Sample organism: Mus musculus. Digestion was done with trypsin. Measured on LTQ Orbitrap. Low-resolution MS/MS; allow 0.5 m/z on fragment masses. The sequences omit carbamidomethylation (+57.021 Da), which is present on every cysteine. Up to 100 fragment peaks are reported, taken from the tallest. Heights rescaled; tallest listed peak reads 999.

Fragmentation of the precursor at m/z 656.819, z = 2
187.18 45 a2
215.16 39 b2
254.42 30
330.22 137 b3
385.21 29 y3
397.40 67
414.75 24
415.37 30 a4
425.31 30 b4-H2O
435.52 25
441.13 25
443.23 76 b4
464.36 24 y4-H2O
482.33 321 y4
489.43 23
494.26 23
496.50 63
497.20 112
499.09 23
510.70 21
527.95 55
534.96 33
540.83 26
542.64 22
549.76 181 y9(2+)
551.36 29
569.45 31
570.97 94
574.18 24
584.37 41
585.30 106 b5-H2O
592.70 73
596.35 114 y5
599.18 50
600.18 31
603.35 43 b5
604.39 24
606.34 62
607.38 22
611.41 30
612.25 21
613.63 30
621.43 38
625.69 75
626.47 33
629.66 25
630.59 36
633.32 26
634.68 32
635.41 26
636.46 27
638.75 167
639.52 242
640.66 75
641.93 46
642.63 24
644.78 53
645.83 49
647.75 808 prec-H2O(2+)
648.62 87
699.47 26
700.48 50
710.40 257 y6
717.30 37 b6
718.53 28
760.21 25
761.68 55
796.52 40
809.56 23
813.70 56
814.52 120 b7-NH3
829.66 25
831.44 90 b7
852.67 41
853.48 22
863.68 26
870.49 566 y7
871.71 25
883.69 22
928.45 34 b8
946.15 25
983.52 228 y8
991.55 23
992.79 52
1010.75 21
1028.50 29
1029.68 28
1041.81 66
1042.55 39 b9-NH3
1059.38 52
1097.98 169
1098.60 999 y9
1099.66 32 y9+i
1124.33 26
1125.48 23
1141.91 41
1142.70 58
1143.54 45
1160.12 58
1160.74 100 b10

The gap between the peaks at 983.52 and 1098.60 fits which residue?
A difference of 115.08 is observed; it matches aspartate (D), residue mass 115.03.

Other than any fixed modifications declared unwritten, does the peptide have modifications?
Yes, it has a heavy SILAC label on K11.

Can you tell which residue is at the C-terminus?
It is lysine (K).

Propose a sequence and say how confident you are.
#1 TIDLCNNPMTK[Label:13C(6)] (prob. 99%)

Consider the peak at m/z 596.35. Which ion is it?
The peak at m/z 596.35 is y5: the last 5 residues (NPMTK), charge 1+.